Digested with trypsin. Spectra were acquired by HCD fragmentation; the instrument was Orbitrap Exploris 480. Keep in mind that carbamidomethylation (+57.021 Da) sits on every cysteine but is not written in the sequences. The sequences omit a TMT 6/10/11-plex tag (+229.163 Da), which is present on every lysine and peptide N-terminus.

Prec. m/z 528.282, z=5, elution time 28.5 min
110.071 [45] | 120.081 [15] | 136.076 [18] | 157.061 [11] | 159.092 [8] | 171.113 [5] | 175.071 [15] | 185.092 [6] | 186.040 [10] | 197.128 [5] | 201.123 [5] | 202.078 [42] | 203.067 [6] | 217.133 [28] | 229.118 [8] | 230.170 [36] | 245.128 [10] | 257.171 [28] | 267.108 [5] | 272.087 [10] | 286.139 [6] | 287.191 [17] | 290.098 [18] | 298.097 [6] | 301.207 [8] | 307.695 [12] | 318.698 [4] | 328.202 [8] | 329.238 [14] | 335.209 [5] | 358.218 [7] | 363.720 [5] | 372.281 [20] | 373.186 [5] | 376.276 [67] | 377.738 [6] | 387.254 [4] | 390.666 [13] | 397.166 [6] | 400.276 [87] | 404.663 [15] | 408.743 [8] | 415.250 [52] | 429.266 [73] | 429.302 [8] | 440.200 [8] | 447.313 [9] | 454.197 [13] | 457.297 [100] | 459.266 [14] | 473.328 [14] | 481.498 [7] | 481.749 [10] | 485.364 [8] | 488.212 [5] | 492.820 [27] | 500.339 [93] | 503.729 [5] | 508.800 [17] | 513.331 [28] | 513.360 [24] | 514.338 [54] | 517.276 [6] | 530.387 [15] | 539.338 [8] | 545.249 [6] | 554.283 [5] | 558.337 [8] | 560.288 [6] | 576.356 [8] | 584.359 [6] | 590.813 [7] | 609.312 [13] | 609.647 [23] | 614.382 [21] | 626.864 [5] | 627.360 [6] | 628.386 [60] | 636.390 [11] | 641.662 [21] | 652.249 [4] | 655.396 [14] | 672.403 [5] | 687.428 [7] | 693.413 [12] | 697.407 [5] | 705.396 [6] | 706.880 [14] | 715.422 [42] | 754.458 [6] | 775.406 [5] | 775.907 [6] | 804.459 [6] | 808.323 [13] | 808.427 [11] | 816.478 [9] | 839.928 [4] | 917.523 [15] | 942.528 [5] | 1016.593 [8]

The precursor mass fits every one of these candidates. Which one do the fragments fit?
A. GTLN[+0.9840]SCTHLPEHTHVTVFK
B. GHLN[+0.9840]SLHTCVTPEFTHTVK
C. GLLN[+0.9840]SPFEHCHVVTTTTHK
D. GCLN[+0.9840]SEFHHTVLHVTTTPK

C; GLLN[+0.9840]SPFEHCHVVTTTTHK. Matched ions (b and y): 2 for A, 2 for B, 26 for C and 3 for D.

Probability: 98%
Peaks accounted for: 400.276: b2; 376.276: y1; 628.386: b4; 110.071: H immonium; 715.422: b5; 230.170: whole tag; 513.331: y2; 257.171: y2²⁺; 513.360: b3; 609.647: y13³⁺+i; 641.662: b15³⁺; 614.382: y3; 372.281: a2; 287.191: b1; 508.800: y7²⁺; 917.523: y6; 120.081: F immonium; 706.880: y10²⁺; 459.266: y6²⁺; 808.323: int(PFEHCH); 609.312: y13³⁺; 307.695: y3²⁺; 816.478: y5; 1016.593: y7; 408.743: y5²⁺; 485.364: a3; 558.337: y8²⁺; 358.218: y4²⁺; 687.428: a5; 517.276: y11³⁺; 560.288: y12³⁺; 775.907: y11²⁺+i; 627.360: y9²⁺+i; 397.166: int(CHV); 697.407: b5-H2O; 626.864: y9²⁺; 775.406: y11²⁺; 839.928: y12²⁺